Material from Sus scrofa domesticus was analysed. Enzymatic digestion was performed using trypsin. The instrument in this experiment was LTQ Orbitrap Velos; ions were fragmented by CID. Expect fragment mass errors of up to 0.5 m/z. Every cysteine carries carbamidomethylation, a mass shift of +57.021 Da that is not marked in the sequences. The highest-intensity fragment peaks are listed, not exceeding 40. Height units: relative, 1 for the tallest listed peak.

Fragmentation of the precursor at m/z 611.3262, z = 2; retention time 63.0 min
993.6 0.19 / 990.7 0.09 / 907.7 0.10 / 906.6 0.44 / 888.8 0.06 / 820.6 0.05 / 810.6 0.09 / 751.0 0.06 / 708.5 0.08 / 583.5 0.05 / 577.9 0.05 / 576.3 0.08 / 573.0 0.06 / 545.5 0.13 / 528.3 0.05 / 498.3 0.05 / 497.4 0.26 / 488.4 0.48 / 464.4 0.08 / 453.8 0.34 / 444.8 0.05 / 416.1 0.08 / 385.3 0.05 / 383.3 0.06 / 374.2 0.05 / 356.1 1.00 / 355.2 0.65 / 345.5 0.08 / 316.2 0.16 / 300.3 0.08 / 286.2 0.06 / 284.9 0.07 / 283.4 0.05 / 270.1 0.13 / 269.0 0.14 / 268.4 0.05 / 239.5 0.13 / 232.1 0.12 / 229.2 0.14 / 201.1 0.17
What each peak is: 232.1 (y2 +GR), 345.5 (y3 +L), 545.5 (y5 +SI), 708.5 (y6 +Y), 355.2 (y6^2), 906.6 (y8 +PT), 453.8 (y8^2), 993.6 (y9 +S), 497.4 (y9^2), 229.2 (b2 +DL), 316.2 (b3 +S), 990.7 (b9), 528.3 (y5-NH3), 488.4 (y9-H2O^2), 201.1 (a2), 385.3 (a4), 907.7 (y8 isotope)
Top candidate: DLSPTYSILGR - firm, 99%
PTMs: none
Elemental formula: C54H88N14O18
Calculated monoisotopic mass: 1220.6401 Da
Error: -1.8 ppm
Intensity explained: 58%
Cleavages seen: 6 of 10
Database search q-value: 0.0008
Stretches of unproven order: D1-L2, P4-T5, S7-I8, G10-R11